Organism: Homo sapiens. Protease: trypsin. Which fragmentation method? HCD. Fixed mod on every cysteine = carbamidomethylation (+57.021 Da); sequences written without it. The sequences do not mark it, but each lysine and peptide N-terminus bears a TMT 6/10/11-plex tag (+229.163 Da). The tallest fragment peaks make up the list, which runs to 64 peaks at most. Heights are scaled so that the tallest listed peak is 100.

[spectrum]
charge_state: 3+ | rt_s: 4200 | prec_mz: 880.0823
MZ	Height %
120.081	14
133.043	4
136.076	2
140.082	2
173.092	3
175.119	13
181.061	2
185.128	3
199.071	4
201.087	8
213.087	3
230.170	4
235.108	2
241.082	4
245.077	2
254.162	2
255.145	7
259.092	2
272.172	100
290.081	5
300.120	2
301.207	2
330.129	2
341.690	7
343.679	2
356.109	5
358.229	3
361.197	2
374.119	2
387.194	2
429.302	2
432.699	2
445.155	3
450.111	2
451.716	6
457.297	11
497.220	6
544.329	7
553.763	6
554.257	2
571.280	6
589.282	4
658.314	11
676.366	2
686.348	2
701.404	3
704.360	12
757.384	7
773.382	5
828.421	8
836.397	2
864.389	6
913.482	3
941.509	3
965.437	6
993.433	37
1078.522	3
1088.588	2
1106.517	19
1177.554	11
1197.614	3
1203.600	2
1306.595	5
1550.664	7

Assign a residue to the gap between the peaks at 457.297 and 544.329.
The spacing comes out at 87.032. That corresponds to serine (S), residue mass 87.032.

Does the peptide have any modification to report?
None to report.

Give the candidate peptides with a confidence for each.
AGVSCCELAEEDFLAVSPSDPR
Confidence: very high

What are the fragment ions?
| m/z | ion |
|---|---|
| 175.119 | y1 |
| 272.172 | y2 |
| 387.194 | y3 |
| 571.280 | y5 |
| 658.314 | y6 |
| 757.384 | y7 |
| 828.421 | y8 |
| 941.509 | y9 |
| 1203.600 | y11 |
| 301.207 | b1 |
| 358.229 | b2 |
| 457.297 | b3 |
| 544.329 | b4 |
| 704.360 | b5 |
| 864.389 | b6 |
| 993.433 | b7 |
| 1106.517 | b8 |
| 1177.554 | b9 |
| 1306.595 | b10 |
| 1550.664 | b12 |
| 254.162 | y2-H2O |
| 255.145 | y2-NH3 |
| 554.257 | y5-NH3 |
| 686.348 | b5-H2O |
| 429.302 | a3 |
| 676.366 | a5 |
| 836.397 | a6 |
| 965.437 | a7 |
| 1078.522 | a8 |
| 173.092 | internal AE-CO |
| 185.128 | internal LA |
| 201.087 | internal AE |
| 213.087 | internal DP |
| 241.082 | internal EE-H2O |
| 245.077 | internal ED |
| 259.092 | internal EE |
| 290.081 | internal CE |
| 300.120 | internal PSD |
| 330.129 | internal AEE |
| 356.109 | internal EED-H2O |
| 374.119 | internal EED |
| 445.155 | internal AEED |
| 450.111 | internal CCE |
| 120.081 | F immonium |
| 133.043 | C(cam) immonium |
| 230.170 | intact tag |

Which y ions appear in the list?
y1, y2, y3, y5, y6, y7, y8, y9 and y11.

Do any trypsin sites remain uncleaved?
Zero missed sites.